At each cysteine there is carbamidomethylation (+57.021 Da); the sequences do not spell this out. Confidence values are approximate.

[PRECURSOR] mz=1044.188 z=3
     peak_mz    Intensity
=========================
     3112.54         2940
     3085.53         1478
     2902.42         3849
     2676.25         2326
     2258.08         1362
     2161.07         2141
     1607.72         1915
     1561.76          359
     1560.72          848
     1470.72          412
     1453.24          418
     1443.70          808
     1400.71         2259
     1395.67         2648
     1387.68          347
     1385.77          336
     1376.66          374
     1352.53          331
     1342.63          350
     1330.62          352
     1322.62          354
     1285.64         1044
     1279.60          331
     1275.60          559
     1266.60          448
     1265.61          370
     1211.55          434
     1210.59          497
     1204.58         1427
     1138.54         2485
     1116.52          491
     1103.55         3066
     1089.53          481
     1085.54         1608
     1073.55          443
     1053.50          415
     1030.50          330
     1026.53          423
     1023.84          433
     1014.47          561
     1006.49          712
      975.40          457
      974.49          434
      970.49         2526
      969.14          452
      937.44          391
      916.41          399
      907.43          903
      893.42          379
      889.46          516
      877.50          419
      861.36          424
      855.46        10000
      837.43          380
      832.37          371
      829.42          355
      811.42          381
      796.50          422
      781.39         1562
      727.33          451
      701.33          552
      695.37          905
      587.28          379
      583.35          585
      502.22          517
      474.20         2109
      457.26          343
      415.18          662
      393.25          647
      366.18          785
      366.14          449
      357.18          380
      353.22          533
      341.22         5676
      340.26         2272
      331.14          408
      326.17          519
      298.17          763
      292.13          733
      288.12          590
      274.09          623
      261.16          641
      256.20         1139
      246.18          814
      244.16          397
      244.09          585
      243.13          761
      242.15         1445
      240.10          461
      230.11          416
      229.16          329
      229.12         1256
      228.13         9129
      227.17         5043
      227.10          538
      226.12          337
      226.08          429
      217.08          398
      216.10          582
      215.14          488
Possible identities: {"NIILEEGKEILVGDVGQTVDDPYTTFVK with a calcium ion in place of two protons (+37.947 Da) (unlocalised)": 0.40}
Peak annotations:
215.14: internal-LE-CO
227.17: internal-II
228.13: b2+
229.16: y2-NH3+
230.11: internal-QT
243.13: internal-LE
246.18: y2+
298.17: y5++
340.26: internal-IIL
341.22: b3+
393.25: y3+
583.35: b5+
695.37: b12++
727.33: y13-NH3++
781.39: b14++
855.46: y7+
970.49: y8+
1138.54: b21++
1265.61: y23-H2O++
1285.64: y11+
1330.62: y24-NH3++
1395.67: y25++
1443.70: y26-NH3++
1470.72: y13+
1561.76: b14+
2161.07: b20+
2258.08: b21-H2O+

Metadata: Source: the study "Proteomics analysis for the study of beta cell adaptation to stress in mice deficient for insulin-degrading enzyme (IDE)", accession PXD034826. The biological source of the sample is Mus musculus. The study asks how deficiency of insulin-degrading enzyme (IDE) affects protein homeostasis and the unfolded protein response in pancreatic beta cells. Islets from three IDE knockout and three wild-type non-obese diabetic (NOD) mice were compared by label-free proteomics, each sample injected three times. Recorded for this sample: strain: NOD; material: pancreatic islets. Proteolysis: trypsin. Note that the instrument was timsTOF. Processing: isotope clusters collapsed and converted to charge 1; other peaks left as measured.